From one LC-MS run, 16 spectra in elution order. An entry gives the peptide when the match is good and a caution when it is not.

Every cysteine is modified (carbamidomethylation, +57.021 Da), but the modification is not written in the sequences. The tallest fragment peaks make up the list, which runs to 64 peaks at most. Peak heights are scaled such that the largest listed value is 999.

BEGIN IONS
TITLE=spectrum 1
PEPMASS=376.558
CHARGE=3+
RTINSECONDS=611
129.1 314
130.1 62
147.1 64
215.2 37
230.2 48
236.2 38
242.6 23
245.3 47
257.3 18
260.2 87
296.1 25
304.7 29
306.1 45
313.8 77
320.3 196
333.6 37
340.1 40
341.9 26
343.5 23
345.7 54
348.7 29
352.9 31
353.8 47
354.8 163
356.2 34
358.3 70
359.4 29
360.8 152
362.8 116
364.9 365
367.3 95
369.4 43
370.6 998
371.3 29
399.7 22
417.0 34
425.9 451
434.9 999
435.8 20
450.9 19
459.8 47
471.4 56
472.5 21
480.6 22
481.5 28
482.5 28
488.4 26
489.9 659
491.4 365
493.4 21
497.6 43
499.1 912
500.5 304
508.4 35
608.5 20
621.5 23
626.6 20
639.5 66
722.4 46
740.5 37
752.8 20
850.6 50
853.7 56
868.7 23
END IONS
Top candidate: MKLEHITKK 0.99
Formula: C50H90N14O13S | Intensity explained: 53% | Precursor neutral mass: 1126.652 Da
Fragment annotation: y1-18 129.1 | y1 147.1 | y4^2 245.3 | y2-18 257.3 | b2 260.2 | y5^2 313.8 | b5^2 320.3 | prec-18^3 370.6 | y7^2 434.9 | b8^2 491.4 | y8^2 499.1 | y5 626.6 | b5 639.5 | b7 853.7 | y7 868.7

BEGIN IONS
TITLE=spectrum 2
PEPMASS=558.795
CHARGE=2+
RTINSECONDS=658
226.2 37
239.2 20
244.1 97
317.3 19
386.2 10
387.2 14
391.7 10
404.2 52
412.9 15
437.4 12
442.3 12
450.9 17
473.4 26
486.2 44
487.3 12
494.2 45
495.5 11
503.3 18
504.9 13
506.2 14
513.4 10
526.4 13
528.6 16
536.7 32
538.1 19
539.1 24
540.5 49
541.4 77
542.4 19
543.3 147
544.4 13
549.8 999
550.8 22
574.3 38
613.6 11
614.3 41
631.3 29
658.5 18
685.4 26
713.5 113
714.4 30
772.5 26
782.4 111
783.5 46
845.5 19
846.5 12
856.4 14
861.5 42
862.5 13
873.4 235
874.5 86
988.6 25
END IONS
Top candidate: VRTEQVCPK 0.99
Formula: C46H81N15O15S | Intensity explained: 61% | Precursor neutral mass: 1115.575 Da
Fragment annotation: y2-18 226.2 | y2 244.1 | y3 404.2 | prec-18^2 549.8 | y5 631.3 | a6 685.4 | b6 713.5 | b6+i 714.4 | y7 861.5 | y7+i 862.5 | b7 873.4 | b7+i 874.5

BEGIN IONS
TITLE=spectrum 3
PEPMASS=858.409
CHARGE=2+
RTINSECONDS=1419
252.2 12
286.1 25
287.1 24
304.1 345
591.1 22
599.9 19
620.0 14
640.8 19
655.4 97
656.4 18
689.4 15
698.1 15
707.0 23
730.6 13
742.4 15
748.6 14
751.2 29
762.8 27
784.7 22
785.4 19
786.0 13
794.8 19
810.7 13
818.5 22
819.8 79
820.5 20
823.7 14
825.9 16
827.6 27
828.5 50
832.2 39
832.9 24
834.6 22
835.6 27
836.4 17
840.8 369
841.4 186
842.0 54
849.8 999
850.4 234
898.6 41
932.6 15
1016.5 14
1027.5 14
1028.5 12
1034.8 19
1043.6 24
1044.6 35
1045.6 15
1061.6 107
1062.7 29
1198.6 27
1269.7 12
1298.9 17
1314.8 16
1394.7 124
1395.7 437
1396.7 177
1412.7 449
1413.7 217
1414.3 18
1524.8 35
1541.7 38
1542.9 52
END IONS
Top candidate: QSGIFRENEHVDER 0.99
Formula: C71H110N24O26 | Intensity explained: 67% | Precursor neutral mass: 1714.803 Da
Fragment annotation: y2-18 286.1 | y2 304.1 | y5 655.4 | y5+i 656.4 | b12^2 707.0 | y12^2 751.2 | b7 818.5 | prec-18^2 849.8 | y7 898.6 | b9-18 1043.6 | b9-17 1044.6 | b9-17+i 1045.6 | b9 1061.6 | b9+i 1062.7 | b10 1198.6 | b12-18 1394.7 | b12-17 1395.7 | b12-17+i 1396.7 | b12 1412.7 | b12+i 1413.7 | b13-17 1524.8 | b13 1541.7

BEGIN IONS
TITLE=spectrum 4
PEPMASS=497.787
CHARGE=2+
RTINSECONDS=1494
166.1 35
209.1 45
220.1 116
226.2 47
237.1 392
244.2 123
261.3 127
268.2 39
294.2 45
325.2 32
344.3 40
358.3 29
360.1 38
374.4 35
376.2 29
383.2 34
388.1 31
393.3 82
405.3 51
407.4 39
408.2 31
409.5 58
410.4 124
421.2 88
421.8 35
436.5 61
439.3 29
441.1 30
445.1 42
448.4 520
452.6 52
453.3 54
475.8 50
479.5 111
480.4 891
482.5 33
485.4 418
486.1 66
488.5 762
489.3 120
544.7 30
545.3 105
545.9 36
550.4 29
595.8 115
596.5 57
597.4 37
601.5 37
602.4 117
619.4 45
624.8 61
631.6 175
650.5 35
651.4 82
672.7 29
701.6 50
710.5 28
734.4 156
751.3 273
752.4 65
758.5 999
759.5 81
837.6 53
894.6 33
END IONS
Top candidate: VHGVILDGGK 0.99
Formula: C44H75N13O13 | Intensity explained: 37% | Precursor neutral mass: 993.559 Da
Fragment annotation: a2 209.1 | b2 237.1 | y3-17 244.2 | y3 261.3 | b3 294.2 | y4-18 358.3 | y4 376.2 | b4 393.3 | y9^2 448.4 | b6-18 601.5 | y6 602.4 | b6 619.4 | b7 734.4 | y8 758.5 | y8+i 759.5

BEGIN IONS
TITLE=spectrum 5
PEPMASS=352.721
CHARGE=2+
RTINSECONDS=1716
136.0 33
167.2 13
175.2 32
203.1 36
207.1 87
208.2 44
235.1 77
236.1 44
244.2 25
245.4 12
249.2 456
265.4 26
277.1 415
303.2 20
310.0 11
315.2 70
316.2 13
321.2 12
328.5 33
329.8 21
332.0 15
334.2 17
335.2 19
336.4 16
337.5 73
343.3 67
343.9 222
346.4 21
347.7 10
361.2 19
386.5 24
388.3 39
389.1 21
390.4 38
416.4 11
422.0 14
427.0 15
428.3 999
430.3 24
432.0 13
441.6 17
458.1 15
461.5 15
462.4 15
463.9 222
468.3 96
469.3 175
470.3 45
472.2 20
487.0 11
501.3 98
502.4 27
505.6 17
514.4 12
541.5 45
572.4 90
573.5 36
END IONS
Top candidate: not identified
Precursor neutral mass: 703.427 Da

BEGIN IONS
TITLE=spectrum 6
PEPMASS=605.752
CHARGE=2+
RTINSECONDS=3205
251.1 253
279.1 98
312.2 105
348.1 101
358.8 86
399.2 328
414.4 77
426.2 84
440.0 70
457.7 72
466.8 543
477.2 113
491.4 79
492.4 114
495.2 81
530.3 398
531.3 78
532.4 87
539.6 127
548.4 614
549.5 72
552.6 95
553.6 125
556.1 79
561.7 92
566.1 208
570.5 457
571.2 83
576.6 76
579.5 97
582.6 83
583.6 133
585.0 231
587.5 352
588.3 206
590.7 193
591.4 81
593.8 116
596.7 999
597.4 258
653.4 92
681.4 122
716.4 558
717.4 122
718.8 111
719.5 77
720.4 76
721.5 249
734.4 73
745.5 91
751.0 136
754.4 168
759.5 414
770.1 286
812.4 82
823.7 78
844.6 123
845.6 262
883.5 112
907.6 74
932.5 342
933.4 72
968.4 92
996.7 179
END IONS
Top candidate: DYSEWMSHR 0.99
Formula: C52H71N15O17S | Intensity explained: 46% | Precursor neutral mass: 1209.489 Da
Fragment annotation: a2 251.1 | b2 279.1 | y2 312.2 | b3-18 348.1 | y5^2 358.8 | y3 399.2 | y6-18^2 414.4 | y7^2 466.8 | b4-18 477.2 | b4 495.2 | y4 530.3 | y4+i 531.3 | y8^2 548.4 | prec-18^2 596.7 | a5 653.4 | b5 681.4 | y5 716.4 | y5+i 717.4 | b6 812.4 | y7 932.5 | y7+i 933.4

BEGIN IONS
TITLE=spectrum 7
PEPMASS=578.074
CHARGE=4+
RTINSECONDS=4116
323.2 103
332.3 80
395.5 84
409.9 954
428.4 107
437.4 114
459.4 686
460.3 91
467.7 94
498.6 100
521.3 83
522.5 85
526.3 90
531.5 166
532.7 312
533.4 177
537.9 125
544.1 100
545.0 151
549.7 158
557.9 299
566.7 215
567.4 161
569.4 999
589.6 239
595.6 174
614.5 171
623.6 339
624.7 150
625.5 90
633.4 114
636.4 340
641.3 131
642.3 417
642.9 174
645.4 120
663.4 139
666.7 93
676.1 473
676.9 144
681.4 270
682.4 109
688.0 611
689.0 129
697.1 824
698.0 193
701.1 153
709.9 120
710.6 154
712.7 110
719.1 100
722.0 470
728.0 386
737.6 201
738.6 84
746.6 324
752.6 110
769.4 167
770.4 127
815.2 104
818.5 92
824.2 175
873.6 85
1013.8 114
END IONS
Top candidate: DAAKPVVHVFIATSPIHLEHK 0.99
Formula: C107H169N29O28 | Intensity explained: 42% | Precursor neutral mass: 2308.267 Da
Fragment annotation: b8^2 409.9 | b9^2 459.4 | y4 526.3 | b10^2 532.7 | b11^2 589.6 | y11^2 623.6 | y17^3 642.3 | y5-18 645.4 | y5 663.4 | b7 681.4 | b7+i 682.4 | y12^2 697.1 | b14^2 719.1 | b20^3 722.0 | y13^2 746.6 | y14^2 or b16-18^2 815.2 | b8 818.5 | b16^2 824.2 | y7 873.6 | b19^2 1013.8

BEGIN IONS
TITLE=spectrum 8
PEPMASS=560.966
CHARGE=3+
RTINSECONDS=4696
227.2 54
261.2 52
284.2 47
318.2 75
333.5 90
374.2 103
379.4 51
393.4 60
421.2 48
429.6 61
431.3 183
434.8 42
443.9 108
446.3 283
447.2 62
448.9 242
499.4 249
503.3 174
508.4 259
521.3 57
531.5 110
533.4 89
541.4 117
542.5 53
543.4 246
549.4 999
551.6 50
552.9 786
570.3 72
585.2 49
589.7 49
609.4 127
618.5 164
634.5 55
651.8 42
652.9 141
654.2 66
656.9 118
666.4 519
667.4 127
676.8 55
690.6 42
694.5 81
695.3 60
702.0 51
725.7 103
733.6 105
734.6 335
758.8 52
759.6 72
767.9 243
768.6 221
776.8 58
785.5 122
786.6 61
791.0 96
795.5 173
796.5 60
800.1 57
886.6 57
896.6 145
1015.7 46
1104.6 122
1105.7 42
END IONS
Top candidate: KFGILPETEYEINK 0.99
Formula: C78H121N17O24 | Intensity explained: 51% | Precursor neutral mass: 1679.876 Da
Fragment annotation: y2 261.2 | y3 374.2 | b7^2 393.4 | b8^2 443.9 | b4 446.3 | b4+i 447.2 | y7^2 448.9 | b9-18^2 499.4 | y4 503.3 | b9^2 508.4 | b5-18 541.4 | b5-18+i 542.5 | y9-18^2 552.9 | y10-18^2 609.4 | y10^2 618.5 | y5 666.4 | y5+i 667.4 | y12-18^2 694.5 | b13^2 or y13-18^2 767.9 | b7 785.5 | b7+i 786.6 | y6 795.5 | y6+i 796.5 | b8 886.6 | y7 896.6 | b9 1015.7

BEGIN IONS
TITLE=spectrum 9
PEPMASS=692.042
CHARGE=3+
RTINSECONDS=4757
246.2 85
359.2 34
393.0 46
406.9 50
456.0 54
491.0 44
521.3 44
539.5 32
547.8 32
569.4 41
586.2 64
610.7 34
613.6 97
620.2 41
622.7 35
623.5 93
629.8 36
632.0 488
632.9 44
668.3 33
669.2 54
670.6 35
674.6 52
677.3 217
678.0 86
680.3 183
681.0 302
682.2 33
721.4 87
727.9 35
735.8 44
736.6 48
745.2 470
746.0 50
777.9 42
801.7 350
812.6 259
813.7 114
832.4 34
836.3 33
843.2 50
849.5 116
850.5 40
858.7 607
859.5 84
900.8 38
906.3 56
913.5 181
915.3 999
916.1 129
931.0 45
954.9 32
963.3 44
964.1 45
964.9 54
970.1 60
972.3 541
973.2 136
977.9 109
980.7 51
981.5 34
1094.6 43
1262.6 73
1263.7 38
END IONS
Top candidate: KFKLPVVPANMQTVMNEK 0.99
Formula: C93H156N24O25S2 | Intensity explained: 27% | Precursor neutral mass: 2073.104 Da
Fragment annotation: b7^2 406.9 | y4 521.3 | b11^2 613.6 | y11^2 632.0 | b12^2 677.3 | y12^2 681.0 | y6 721.4 | b13^2 727.9 | b7 812.6 | b7+i 813.7 | y15^2 836.3 | b15^2 843.2 | y7 849.5 | y7+i 850.5 | y11 1262.6 | y11+i 1263.7

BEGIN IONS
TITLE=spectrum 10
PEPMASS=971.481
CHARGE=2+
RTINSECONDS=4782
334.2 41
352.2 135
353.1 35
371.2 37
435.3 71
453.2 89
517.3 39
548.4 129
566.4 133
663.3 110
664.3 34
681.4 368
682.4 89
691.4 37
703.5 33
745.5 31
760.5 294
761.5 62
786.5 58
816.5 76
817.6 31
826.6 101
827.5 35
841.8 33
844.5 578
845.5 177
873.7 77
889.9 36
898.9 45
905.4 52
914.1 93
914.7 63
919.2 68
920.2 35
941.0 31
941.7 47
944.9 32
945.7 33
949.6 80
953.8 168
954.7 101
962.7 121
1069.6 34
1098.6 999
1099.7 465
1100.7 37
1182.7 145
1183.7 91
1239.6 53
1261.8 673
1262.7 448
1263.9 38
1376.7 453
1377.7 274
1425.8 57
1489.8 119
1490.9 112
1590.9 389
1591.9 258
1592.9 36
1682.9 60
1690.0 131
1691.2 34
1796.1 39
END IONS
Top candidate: DHVTLDYPQLGGEQELK 0.99
Formula: C85H132N22O30 | Intensity explained: 87% | Precursor neutral mass: 1940.947 Da
Fragment annotation: b3-18 334.2 | b3 352.2 | b3+i 353.1 | y3-18 371.2 | b4-18 435.3 | b4 453.2 | y4 517.3 | b5-18 548.4 | b5 566.4 | b6-18 663.3 | b6 681.4 | b6+i 682.4 | y6 703.5 | y13^2 745.5 | y7 760.5 | y7+i 761.5 | a7 816.5 | b7 844.5 | b7+i 845.5 | y8 873.7 | y16^2 914.1 | b8 941.7 | prec-18^2 962.7 | b9 1069.6 | y10 1098.6 | y10+i 1099.7 | b10 1182.7 | b10+i 1183.7 | b11 1239.6 | y11 1261.8 | y11+i 1262.7 | y12 1376.7 | y12+i 1377.7 | b13 1425.8 | y13 1489.8 | y13+i 1490.9 | y14 1590.9 | y14+i 1591.9 | b15 1682.9 | y15 1690.0 | y15+i 1691.2 | b16 1796.1

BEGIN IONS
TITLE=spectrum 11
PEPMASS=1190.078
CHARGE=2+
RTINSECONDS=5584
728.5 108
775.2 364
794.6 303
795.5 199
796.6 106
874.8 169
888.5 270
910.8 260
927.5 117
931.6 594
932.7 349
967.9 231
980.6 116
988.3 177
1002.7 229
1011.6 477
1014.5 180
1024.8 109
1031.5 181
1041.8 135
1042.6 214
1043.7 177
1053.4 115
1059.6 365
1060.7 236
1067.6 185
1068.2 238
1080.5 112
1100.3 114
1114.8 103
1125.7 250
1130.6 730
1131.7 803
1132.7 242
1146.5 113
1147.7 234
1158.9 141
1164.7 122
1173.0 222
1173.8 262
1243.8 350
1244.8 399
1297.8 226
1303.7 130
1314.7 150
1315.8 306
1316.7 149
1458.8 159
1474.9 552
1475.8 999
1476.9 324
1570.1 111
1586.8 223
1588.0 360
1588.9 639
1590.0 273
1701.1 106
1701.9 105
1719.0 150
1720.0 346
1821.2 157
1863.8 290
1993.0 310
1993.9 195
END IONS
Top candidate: SSAISNTMICALAQHNYELAGK 0.99
Formula: C100H163N29O34S2 | Intensity explained: 35% | Precursor neutral mass: 2378.141 Da
Fragment annotation: y7 794.6 | y7+i 795.5 | b9-17 888.5 | y16^2 910.8 | y8 931.6 | y8+i 932.7 | y9-17 1042.6 | y9-17+i 1043.7 | b19^2 1053.4 | y9 1059.6 | y9+i 1060.7 | y19^2 1067.6 | y10 1130.6 | y11 1243.8 | y12-17 1297.8 | b13-17 1303.7 | y12 1314.7 | y13 1474.9 | y14 1588.0 | y15 1719.0

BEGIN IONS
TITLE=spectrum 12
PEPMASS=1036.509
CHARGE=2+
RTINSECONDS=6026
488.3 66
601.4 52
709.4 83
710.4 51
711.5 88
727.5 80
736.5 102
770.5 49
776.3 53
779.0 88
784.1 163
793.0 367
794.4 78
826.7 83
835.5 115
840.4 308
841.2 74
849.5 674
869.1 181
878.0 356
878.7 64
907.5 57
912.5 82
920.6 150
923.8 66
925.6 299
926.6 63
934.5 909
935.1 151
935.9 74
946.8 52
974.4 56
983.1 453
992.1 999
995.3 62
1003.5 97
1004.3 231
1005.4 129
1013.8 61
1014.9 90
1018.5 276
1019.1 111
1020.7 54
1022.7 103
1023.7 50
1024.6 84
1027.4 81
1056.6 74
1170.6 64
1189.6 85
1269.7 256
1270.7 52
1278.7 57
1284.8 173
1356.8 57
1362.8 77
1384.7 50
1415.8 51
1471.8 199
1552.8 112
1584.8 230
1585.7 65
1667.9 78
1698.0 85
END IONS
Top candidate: YLKDHHFDNVSDIIGLDA 0.99
Formula: C93H138N24O30 | Intensity explained: 57% | Precursor neutral mass: 2071.003 Da
Fragment annotation: y5 488.3 | y6 601.4 | b12^2 736.5 | b6-18 776.3 | b13^2 793.0 | b6 794.4 | b14^2 849.5 | b15^2 878.0 | b16^2 934.5 | b17-18^2 983.1 | b17^2 992.1 | prec-18^2 1027.4 | b8 1056.6 | b9 1170.6 | b10 1269.7 | b10+i 1270.7 | y12 1278.7 | b11 1356.8 | y13 1415.8 | b12 1471.8 | y14 1552.8 | b13 1584.8 | b13+i 1585.7 | y15 1667.9 | b14 1698.0

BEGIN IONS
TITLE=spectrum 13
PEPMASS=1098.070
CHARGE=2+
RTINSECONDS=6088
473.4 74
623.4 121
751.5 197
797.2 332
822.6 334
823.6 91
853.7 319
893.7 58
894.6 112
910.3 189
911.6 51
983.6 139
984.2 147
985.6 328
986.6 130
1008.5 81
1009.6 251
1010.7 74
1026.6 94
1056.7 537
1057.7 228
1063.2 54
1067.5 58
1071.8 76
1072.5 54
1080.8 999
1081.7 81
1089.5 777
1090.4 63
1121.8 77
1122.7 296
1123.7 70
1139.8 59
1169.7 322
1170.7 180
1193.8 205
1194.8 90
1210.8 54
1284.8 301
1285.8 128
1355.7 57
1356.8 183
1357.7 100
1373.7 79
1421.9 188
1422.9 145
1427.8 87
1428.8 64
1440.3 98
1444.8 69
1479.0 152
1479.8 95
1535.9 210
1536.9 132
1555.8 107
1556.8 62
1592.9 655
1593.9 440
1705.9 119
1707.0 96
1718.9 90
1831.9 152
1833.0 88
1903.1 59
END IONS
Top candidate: QTFLLGGGHDIAYAQYLATR 0.99
Formula: C100H151N27O29 | Intensity explained: 86% | Precursor neutral mass: 2194.125 Da
Fragment annotation: b4-17 473.4 | y5 623.4 | y6 751.5 | y15^2 797.2 | y7 822.6 | y7+i 823.6 | y16^2 853.7 | b9-18 893.7 | b9-17 894.6 | y17^2 910.3 | b9 911.6 | y18^2 983.6 | y8 985.6 | y8+i 986.6 | b10-18 1008.5 | b10-17 1009.6 | b10-17+i 1010.7 | b10 1026.6 | y9 1056.7 | y9+i 1057.7 | prec-18^2 1089.5 | b11-18 1121.8 | b11-17 1122.7 | b11-17+i 1123.7 | b11 1139.8 | y10 1169.7 | y10+i 1170.7 | b12-17 1193.8 | b12-17+i 1194.8 | b12 1210.8 | y11 1284.8 | y11+i 1285.8 | b13-18 1355.7 | b13-17 1356.8 | b13-17+i 1357.7 | b13 1373.7 | y12 1421.9 | y12+i 1422.9 | b14-17 1427.8 | b14-17+i 1428.8 | b14 1444.8 | y13 1479.0 | y13+i 1479.8 | y14 1535.9 | y14+i 1536.9 | b15-17 1555.8 | b15-17+i 1556.8 | y15 1592.9 | y15+i 1593.9 | y16 1705.9 | y16+i 1707.0 | b16-17 1718.9 | b17-17 1831.9 | b17-17+i 1833.0 | b18-17 1903.1

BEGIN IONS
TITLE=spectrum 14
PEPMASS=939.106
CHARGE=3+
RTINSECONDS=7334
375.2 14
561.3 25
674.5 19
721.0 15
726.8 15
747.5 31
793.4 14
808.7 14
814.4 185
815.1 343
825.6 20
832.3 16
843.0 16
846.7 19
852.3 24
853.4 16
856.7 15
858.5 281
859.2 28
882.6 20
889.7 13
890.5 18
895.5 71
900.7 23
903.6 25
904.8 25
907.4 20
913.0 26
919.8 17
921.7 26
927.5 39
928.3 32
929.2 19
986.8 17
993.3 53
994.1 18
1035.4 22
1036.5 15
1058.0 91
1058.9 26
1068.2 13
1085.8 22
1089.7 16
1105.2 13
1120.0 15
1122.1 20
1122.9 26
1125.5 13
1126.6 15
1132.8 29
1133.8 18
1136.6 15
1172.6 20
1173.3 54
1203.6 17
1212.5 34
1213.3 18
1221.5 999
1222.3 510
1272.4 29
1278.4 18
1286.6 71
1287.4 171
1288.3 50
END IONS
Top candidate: DQMPTEEEQFEAYKEVLEAMGGKR 0.90
Formula: C120H187N31O43S2 | Intensity explained: 43% | Precursor neutral mass: 2814.296 Da
Fragment annotation: y21^3 or b7-17 814.4 | y22^3 858.5 | y17^2 993.3 | y18^2 1058.0 | y19^2 1122.1 | y21^2 1221.5 | y22^2 1286.6

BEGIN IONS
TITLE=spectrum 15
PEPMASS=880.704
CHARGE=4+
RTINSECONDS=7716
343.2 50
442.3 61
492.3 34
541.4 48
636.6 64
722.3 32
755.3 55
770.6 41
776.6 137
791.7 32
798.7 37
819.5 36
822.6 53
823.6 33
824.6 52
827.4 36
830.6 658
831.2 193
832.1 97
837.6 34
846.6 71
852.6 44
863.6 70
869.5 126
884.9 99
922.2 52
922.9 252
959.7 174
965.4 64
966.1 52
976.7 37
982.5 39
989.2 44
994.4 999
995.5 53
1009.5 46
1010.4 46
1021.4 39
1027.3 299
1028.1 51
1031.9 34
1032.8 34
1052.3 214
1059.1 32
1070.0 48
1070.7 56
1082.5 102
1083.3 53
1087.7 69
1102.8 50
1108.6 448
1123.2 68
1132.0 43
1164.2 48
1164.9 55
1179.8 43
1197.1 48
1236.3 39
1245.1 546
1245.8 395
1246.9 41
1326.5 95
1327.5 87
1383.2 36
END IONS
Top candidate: VVNEVSQLYPEVTVNHLLVDACSMHLITNPK 0.90
Formula: C155H251N41O48S2 | Intensity explained: 29% | Precursor neutral mass: 3518.787 Da
Fragment annotation: b5 541.4 | y7 822.6 | y7+i 823.6 | y22^3 830.6 | b8 869.5 | y23^3 884.9 | y27^3 1027.3 | y19^2 1082.5 | y22^2 1245.1 | y23^2 1326.5

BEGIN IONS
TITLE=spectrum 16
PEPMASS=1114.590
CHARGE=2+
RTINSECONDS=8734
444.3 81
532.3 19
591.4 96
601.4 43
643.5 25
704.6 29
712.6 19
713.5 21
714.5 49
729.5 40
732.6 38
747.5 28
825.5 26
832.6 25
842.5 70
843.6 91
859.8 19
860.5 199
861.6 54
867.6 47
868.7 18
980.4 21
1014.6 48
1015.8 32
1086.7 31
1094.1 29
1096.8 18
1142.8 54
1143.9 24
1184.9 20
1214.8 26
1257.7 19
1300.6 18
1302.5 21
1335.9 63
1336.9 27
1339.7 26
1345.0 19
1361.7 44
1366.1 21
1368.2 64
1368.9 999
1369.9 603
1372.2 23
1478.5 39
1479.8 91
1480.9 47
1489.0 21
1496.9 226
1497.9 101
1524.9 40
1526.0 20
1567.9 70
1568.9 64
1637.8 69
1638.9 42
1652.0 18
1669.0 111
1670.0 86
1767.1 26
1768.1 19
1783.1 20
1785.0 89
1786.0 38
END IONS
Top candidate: LGFEITAQPEGAFYIFPSIK 0.99
Formula: C108H158N22O29 | Intensity explained: 84% | Precursor neutral mass: 2227.165 Da
Fragment annotation: y4 444.3 | y5 591.4 | b6-18 643.5 | y6 704.6 | b7-18 714.5 | b7 732.6 | a8 832.6 | b8-18 842.5 | b8-17 843.6 | b8 860.5 | b8+i 861.6 | y7 867.6 | y7+i 868.7 | y8 1014.6 | y8+i 1015.8 | b10 1086.7 | y10 1142.8 | y10+i 1143.9 | b12 1214.8 | b13 1361.7 | y12 1368.9 | y12+i 1369.9 | y13-17 1479.8 | y13-17+i 1480.9 | y13 1496.9 | y13+i 1497.9 | b14 1524.9 | b14+i 1526.0 | y14 1567.9 | y14+i 1568.9 | b15 1637.8 | b15+i 1638.9 | y15 1669.0 | y15+i 1670.0 | b16-18 1767.1 | b16 1785.0 | b16+i 1786.0

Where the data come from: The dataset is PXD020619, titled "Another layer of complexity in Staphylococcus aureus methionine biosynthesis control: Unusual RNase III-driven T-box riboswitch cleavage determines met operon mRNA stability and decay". Species of origin: Staphylococcus aureus subsp. aureus str. Newman. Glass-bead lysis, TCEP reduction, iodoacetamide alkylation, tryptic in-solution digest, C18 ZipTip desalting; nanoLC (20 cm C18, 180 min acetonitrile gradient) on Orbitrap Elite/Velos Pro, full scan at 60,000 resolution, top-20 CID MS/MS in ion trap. Sample details: strain: Newman; material: cells; medium: chemically defined medium without methionine; treatment: methionine addition after methionine deprivation; dose: 10 mM methionine; time: 240 min after methionine addition; method: Orbitrap Elite, label-free. enzyme=trypsin. How were the ions fragmented? By CID. The fragment scans are low resolution (about ±0.5 m/z).